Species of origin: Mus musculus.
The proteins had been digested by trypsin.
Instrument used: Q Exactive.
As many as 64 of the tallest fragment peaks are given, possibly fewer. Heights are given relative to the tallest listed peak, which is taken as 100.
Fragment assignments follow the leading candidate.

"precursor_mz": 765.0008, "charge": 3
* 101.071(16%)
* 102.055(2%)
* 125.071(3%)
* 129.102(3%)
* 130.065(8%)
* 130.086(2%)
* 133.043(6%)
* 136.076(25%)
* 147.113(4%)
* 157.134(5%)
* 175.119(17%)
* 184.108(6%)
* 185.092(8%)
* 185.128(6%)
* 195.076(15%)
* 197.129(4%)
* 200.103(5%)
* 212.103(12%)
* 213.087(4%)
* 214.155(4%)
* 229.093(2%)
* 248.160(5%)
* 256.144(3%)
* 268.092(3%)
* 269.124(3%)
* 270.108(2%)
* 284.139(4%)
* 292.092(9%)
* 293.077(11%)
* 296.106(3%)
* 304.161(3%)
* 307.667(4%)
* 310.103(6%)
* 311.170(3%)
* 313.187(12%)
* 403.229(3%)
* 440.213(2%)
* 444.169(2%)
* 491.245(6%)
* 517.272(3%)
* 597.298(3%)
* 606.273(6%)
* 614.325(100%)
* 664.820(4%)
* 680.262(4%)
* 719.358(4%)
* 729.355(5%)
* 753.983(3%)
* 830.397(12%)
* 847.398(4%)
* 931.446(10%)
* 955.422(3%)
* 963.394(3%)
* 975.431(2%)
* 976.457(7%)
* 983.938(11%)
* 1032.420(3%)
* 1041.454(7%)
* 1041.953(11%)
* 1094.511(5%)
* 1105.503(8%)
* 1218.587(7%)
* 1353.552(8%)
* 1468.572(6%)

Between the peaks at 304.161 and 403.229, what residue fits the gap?
Here the gap is 99.068, a match for valine (V) with its residue mass of 99.068.

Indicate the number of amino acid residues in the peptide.
19 residues long.

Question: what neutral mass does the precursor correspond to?
Applying (m/z − 1.00728) × 3 yields 2291.981 Da.

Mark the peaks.
y1	175.119
y2	304.161
y3	403.229
y4	517.272
y5	614.325
y5(2+)	307.667
y6	729.355
y7	830.397
y8	931.446
y9	1094.511
y13(2+)	847.398
y15(2+)	955.422
y16(2+)	983.938
y17(2+)	1041.454
b2	212.103
y5-17	597.298
y16-17(2+)	975.431
b2-17	195.076
b3-17	310.103
a2	184.108
PD-28 internal	185.092
PD internal	213.087
PW-28 internal	256.144
PDG internal	270.108
PW internal	284.139
PNV internal	311.170
PNVE internal	440.213
PWC[Carbamidomethyl] internal	444.169
imm E	102.055
imm C(cam)	133.043
imm Y	136.076
y17(2+)+i	1041.953

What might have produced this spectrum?
1) NPDGSERPWC[Carbamidomethyl]YTTDPNVER [0.99]

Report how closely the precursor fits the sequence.
Theoretical m/z 765.0028; mass error -2.6 ppm.

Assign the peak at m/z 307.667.
That's y5(2+) at m/z 307.667, in other words the last 5 residues (PNVER), charge 2+.

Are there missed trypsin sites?
No, none.